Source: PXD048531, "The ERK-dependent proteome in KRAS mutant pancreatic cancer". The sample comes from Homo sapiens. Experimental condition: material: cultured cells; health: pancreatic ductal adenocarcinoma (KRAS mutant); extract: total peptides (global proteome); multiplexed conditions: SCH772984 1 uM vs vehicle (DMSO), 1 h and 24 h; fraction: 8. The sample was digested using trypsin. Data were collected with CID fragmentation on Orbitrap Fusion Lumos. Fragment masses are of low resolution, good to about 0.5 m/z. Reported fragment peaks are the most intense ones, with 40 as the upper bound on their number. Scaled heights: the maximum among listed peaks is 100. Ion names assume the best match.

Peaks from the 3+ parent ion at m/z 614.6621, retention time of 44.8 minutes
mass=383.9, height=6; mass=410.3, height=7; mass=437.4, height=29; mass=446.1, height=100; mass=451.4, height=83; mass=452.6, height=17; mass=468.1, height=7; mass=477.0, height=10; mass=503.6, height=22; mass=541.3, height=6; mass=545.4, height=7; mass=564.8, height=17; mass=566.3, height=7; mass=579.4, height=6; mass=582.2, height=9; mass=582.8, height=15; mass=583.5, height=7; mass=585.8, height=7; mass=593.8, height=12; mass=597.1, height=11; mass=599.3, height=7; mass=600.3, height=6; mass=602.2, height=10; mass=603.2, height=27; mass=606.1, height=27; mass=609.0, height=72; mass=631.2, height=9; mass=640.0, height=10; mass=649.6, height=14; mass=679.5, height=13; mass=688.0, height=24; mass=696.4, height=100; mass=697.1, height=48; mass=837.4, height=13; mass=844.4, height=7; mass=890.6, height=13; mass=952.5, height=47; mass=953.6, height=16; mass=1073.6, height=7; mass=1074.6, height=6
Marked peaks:
y1: 451.4
y5: 890.6
y5++: 446.1
y6++: 503.6
b4: 679.5
b6: 837.4
b7: 952.5
b7++: 477.0
b10++: 640.0
b11++: 696.4
b6-H2O++: 410.3
b9++ or y8++: 582.8
prec-H2O+++: 609.0
y1 M+1: 452.6
b7 M+1: 953.6
Proposed peptides:
#1 (tmtpro)-TDSASADPDNLK(tmtpro) (90%)
Modified residues: a TMTpro tag on the N-terminus and a TMTpro tag on K12
Elemental formula: C65[13C]14H130N16[15N]4O29
Precursor mass error: -1.0 ppm
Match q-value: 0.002
Protein: Serine/threonine-protein kinase SMG1 (SMG1, Q96Q15)
Organism: Homo sapiens